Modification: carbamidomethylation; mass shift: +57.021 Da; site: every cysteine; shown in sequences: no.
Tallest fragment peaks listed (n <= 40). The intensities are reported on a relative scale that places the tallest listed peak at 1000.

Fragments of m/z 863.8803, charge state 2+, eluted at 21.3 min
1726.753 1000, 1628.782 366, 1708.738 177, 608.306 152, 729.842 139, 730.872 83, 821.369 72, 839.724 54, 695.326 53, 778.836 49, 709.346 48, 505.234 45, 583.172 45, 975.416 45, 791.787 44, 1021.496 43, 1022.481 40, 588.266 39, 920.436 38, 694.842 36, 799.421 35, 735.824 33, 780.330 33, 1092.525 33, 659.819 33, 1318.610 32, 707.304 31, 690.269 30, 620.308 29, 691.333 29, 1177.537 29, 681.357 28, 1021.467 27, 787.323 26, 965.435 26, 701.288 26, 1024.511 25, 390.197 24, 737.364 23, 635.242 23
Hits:
1. AVAS[Phospho]PEATVSQTDENK	confident, 99%
Molecular formula: C67H112N19O32P
Theoretical neutral mass: 1725.7458 Da
Precursor error: +0.1 ppm
Intensity explained: 57%
Bonds covered: 8 of 15
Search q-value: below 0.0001
Neutral mass: 1725.746 Da
Identified fragments:
1726.753 1000 precursor, 1628.782 366 none, 1708.738 177 none, 608.306 152 b7-H3PO4, 729.842 139 y14-H3PO4++, 730.872 83 none, 821.369 72 y7, 839.724 54 none, 695.326 53 none, 778.836 49 y14++, 709.346 48 b8-H3PO4, 505.234 45 y4, 583.172 45 none, 975.416 45 b10-H2O, 791.787 44 none, 1021.496 43 none, 1022.481 40 none, 588.266 39 y5-H2O, 920.436 38 y8, 694.842 36 none, 799.421 35 none, 735.824 33 none, 780.330 33 none, 1092.525 33 y10, 659.819 33 y12++, 1318.610 32 y12, 707.304 31 none, 690.269 30 none, 620.308 29 none, 691.333 29 none, 1177.537 29 none, 681.357 28 none, 1021.467 27 y9, 787.323 26 none, 965.435 26 none, 701.288 26 none, 1024.511 25 none, 390.197 24 y3, 737.364 23 none, 635.242 23 b6

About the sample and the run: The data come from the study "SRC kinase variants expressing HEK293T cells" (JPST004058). Sample origin: Homo sapiens. The sample: strain: HEK293T; material: cell lysate; extract: TiO2 phosphopeptide enrichment. Digest: trypsin.